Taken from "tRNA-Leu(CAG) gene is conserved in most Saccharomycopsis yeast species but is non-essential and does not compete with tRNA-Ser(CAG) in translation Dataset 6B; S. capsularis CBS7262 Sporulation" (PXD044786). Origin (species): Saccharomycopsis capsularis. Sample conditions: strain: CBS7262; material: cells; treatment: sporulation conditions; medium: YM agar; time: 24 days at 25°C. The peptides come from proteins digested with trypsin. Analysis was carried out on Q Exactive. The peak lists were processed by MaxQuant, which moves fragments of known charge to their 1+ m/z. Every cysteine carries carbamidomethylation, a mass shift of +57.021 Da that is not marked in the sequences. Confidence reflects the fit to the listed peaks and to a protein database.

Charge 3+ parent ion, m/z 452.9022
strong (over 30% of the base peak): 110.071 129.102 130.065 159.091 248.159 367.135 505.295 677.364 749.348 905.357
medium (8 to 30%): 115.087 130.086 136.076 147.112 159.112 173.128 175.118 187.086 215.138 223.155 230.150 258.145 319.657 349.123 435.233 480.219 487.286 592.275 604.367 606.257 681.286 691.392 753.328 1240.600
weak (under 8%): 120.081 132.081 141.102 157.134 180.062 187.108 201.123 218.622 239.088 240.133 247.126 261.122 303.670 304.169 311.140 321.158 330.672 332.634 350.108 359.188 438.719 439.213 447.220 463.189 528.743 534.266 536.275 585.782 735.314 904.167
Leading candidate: DNHIWSVGSITK
P(correct): 0.99
Modified residues: none
Chemical formula: C60H93N17O19
Precursor error: +1.0 ppm
Matched intensity: 51%
Backbone bonds with an ion: 7 of 11
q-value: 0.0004
Precursor neutral mass: 1355.685 Da
Residues whose order the peaks leave open: D1-H3, G8-I10
Peaks accounted for: 147.11 -> y1, 248.16 -> y2, 505.30 -> y5, 604.37 -> y6, 691.39 -> y7, 367.14 -> b3, 480.22 -> b4, 753.33 -> b6, 129.10 -> y1-H2O, 130.09 -> y1-NH3, 230.15 -> y2-H2O, 487.29 -> y5-H2O, 349.12 -> b3-H2O, 350.11 -> b3-NH3, 463.19 -> b4-NH3, 735.31 -> b6-H2O, 447.22 -> p-NH3^3, 159.11 -> internal SV-CO, 173.13 -> internal SI-CO, 187.11 -> internal SV, 201.12 -> internal SI, 215.14 -> internal IT, 240.13 -> internal GSI-H2O, 258.15 -> internal GSI, 359.19 -> internal GSIT, 110.07 -> imm. H, 159.09 -> imm. W